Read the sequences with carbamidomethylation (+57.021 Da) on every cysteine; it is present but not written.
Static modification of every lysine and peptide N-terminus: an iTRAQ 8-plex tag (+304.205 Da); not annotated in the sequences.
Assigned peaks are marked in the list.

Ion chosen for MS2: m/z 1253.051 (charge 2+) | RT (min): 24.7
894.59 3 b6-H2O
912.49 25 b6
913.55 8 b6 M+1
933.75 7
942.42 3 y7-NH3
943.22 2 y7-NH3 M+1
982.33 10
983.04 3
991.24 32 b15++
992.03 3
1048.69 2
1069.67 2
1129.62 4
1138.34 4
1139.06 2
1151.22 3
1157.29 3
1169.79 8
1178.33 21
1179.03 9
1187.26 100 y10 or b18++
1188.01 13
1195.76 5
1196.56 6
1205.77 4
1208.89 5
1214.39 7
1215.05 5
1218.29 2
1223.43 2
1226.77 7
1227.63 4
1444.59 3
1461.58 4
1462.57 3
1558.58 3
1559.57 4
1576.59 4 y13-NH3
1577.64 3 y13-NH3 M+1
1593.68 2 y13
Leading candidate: SQGGYDRYSGGNYRDNYDN
How sure: 0.90
PTMs: only the fixed ones; Formula: C98[13C]7H149N32[15N]O39; Calculated monoisotopic mass: 2504.0896 Da; Share of listed intensity explained: 53%; Bond coverage: 2 of 18; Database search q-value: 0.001; Protein: RNA-binding protein 3 (Rbm3, Q925G0)

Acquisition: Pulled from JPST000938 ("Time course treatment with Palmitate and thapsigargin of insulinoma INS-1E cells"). This sample is of Rattus rattus origin. Sample conditions: material: INS-1E insulinoma cells; strain: INS-1E. Proteins were cut into peptides with trypsin. Instrument and fragmentation method: LTQ Orbitrap Velos, CID. Fragment tolerance: 0.5 m/z.